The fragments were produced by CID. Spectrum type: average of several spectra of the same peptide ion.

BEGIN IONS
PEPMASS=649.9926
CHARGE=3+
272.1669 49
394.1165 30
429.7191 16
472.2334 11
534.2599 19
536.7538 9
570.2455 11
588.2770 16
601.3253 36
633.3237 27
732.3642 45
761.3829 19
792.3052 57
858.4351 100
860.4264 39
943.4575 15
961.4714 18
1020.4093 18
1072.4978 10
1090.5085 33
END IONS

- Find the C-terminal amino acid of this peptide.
  Arginine (R).

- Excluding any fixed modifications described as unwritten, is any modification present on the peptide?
  No modification to report.

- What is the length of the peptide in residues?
  It contains 16 residues.

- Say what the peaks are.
  y2+ at 272.1669 | y7++ at 429.7191 | b8-H2O++ at 472.2334 | y4+ at 534.2599 | b9-H2O++ at 536.7538 | b5+ at 601.3253 | y5+ at 633.3237 | b6+ at 732.3642 | y6+ at 761.3829 | y7+ at 858.4351 | b7+ at 860.4264 | b8-H2O+ at 943.4575 | b8+ at 961.4714 | b9-H2O+ at 1072.4978 | b9+ at 1090.5085

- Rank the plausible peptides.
  KPDFLMQTEPQVFDPR, probability 0.99

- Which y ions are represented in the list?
  y2, y4, y5, y6 and y7.

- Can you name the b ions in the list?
  b5, b6, b7, b8 and b9.

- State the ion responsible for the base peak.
  The peak at m/z 858.4351 is assigned to y7+, which represents the last 7 residues (PQVFDPR), charge 1+.

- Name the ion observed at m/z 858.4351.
  The peak at m/z 858.4351 comes from y7+, that is, the last 7 residues (PQVFDPR), charge 1+.